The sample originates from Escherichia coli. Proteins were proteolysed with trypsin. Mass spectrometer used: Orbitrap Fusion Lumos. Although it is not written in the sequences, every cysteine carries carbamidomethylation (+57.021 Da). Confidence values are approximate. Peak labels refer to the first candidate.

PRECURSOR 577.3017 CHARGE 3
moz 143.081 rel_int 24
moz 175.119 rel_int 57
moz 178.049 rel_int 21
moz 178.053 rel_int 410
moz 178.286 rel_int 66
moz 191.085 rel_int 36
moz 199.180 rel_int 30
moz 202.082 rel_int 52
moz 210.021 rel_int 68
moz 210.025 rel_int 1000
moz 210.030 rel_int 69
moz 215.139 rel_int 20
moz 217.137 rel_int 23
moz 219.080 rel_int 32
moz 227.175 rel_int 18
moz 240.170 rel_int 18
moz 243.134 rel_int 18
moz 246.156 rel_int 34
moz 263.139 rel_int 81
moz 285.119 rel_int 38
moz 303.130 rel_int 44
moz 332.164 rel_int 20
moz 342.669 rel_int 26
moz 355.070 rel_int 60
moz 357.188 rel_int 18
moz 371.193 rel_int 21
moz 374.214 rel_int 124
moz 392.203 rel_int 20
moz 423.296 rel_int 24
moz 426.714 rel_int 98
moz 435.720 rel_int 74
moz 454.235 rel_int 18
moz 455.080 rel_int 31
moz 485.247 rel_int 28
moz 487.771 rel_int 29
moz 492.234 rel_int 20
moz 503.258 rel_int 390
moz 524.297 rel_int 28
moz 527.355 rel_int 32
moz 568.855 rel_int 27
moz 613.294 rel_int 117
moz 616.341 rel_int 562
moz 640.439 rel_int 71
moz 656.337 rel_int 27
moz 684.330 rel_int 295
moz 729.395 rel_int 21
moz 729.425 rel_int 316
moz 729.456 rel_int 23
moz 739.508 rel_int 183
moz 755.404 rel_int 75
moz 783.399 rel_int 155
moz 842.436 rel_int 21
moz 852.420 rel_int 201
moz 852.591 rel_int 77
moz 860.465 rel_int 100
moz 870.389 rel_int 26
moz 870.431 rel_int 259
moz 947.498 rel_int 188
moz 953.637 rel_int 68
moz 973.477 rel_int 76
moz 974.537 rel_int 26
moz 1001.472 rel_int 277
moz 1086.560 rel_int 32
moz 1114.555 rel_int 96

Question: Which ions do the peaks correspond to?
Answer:
* 175.119 = y1
* 246.156 = y2
* 374.214 = y3
* 503.258 = y4
* 616.341 = y5
* 729.425 = y6
* 860.465 = y7
* 947.498 = y8
* 613.294 = b5
* 684.330 = b6
* 342.669 = b6^2
* 783.399 = b7
* 392.203 = b7^2
* 870.431 = b8
* 435.720 = b8^2
* 1001.472 = b9
* 1114.555 = b10
* 357.188 = y3-NH3
* 485.247 = y4-H2O
* 852.420 = b8-H2O
* 426.714 = b8-H2O^2
* 492.234 = b9-H2O^2
* 656.337 = a6
* 755.404 = a7
* 842.436 = a8
* 973.477 = a9
* 1086.560 = a10
* 191.085 = internal-SM-CO
* 199.180 = internal-LL-CO
* 215.139 = internal-LE-CO
* 219.080 = internal-SM
* 227.175 = internal-LL
* 243.134 = internal-LE
* 332.164 = internal-SML
* 371.193 = internal-LEQ

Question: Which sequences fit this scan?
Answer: RPETEAVSMLLEQAR
Match confidence: secure, 99%

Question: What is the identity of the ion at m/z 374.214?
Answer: Peak m/z 374.214 -> y3: the last 3 residues (QAR), charge 1+.

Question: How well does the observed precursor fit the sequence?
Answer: Using the theoretical m/z of 577.3016, one obtains an error of +0.2 ppm.

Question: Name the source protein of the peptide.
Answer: Bifunctional protein PutA (putA, P09546), residues 101 to 115.